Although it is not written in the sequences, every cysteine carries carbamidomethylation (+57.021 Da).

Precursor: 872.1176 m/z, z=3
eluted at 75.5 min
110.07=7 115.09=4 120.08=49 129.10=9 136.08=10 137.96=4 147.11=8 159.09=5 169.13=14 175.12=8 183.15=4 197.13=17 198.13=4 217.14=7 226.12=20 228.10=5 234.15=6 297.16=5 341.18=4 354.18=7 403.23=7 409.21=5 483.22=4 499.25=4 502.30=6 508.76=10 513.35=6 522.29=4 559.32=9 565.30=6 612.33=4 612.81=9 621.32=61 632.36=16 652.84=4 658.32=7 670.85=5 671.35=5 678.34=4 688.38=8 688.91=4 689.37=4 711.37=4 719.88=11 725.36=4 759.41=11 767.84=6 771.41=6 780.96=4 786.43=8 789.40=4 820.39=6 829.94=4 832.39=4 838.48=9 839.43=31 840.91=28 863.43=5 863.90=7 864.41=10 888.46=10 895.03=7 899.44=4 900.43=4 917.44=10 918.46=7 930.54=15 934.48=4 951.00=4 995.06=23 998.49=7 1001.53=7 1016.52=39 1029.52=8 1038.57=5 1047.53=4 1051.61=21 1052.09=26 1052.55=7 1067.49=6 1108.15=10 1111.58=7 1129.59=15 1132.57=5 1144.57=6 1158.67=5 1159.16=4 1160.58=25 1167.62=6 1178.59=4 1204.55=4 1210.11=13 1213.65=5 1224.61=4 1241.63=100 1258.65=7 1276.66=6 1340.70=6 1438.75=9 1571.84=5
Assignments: 110.07 -> immonium H | 120.08 -> immonium F | 129.10 -> y1-H2O | 147.11 -> y1 | 169.13 -> a2 | 197.13 -> b2 | 409.21 -> y3 | 522.29 -> y4 | 1038.57 -> y8
Sequence: VPVGCTTELSPLGHQFLQQLFDK
Reliability: 60%
Precursor neutral mass: 2613.331 Da

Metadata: The sample under study is from Scophthalmus maximus. Conditions of this sample: material: liver lipid droplets; time: 48 hours post-injection; treatment: PBS injection (control). Cleaved with trypsin. Instrument: Q Exactive HF, HCD.